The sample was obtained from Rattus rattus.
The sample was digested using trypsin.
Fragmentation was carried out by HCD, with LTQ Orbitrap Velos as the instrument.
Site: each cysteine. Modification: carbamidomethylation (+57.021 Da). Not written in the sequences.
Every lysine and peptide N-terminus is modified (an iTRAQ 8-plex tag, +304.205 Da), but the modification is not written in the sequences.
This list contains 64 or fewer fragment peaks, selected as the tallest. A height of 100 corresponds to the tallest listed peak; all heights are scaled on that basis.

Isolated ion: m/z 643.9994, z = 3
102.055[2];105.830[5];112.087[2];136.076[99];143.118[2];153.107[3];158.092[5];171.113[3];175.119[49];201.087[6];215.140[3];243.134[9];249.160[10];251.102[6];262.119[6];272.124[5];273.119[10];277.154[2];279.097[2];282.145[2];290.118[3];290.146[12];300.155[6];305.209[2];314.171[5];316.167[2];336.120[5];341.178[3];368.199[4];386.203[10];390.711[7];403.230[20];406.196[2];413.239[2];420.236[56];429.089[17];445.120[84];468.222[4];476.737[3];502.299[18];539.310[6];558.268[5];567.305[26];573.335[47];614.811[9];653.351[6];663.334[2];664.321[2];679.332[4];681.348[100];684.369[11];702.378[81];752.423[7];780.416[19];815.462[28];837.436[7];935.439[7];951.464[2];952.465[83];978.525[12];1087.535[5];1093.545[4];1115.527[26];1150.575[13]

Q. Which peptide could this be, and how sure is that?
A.
1. DFNVGDYIEAVLDR (0.99)

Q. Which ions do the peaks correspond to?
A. y1 (175.119), y2 (290.146), y3 (403.230), y4 (502.299), y5 (573.335), y6 (702.378), y7 (815.462), y8 (978.525), y9 (1093.545), y10 (1150.575), b1 (420.236), b2 (567.305), b3 (681.348), b4 (780.416), b5 (837.436), b6 (952.465), b7 (1115.527), y1-NH3 (158.092), y2-NH3 (273.119), y3-NH3 (386.203), y6-H2O (684.369), b3-H2O (663.334), b3-NH3 (664.321), b6-NH3 (935.439), a2 (539.310), a3 (653.351), a4 (752.423), a7 (1087.535), int. AV-CO (143.118), int. AV (171.113), int. EA (201.087), int. IE-CO (215.140), int. IE (243.134), int. YI-CO (249.160), int. DY-CO (251.102), int. FN (262.119), int. VGD (272.124), int. YI (277.154), int. DY (279.097), int. EAV-H2O (282.145), int. EAV (300.155), int. IEA (314.171), int. GDY (336.120), int. YIE (406.196), int. IEAV (413.239), E immonium (102.055), R-NH3 immonium (112.087), Y immonium (136.076), tag ion (305.209)

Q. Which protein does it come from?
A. Glycogen phosphorylase, brain form (Pygb, P53534, Rattus norvegicus), residues 257 to 270.

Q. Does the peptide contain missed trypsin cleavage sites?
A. No missed cleavages.

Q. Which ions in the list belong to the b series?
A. b1, b2, b3, b4, b5, b6 and b7.

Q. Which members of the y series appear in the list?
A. y1, y2, y3, y4, y5, y6, y7, y8, y9 and y10.